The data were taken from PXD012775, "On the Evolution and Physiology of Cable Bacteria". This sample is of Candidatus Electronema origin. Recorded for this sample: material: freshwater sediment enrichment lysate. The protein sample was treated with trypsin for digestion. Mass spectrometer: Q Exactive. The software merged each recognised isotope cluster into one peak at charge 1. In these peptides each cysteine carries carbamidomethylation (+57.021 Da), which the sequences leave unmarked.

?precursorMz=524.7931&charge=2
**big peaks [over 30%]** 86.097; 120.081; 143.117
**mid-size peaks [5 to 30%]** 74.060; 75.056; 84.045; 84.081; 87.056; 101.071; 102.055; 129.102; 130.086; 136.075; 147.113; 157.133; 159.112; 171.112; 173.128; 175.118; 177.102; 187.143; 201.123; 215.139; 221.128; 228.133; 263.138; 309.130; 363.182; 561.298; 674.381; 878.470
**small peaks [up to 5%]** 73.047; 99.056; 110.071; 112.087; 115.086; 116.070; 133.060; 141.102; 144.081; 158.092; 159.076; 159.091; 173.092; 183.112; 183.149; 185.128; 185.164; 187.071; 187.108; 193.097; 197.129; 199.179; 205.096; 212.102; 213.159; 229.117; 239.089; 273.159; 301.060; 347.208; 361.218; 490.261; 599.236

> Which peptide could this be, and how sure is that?
* GIGFIAESVR	0.99

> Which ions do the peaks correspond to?
y1+: 175.118
y3+: 361.218
y4+: 490.261
y5+: 561.298
y6+: 674.381
y8+: 878.470
b2+: 171.112
b3+: 228.133
y1-NH3+: 158.092
a2+: 143.117
int. IA-CO: 157.133
int. SV-CO: 159.112
int. GF-CO: 177.102
int. IA: 185.128
int. SV: 187.108
int. GF: 205.096
Imm-E-H2O: 84.045
Imm-L/I: 86.097
Imm-E: 102.055
Imm-R-NH3: 112.087
Imm-F: 120.081

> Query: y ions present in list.
y1, y3, y4, y5, y6 and y8.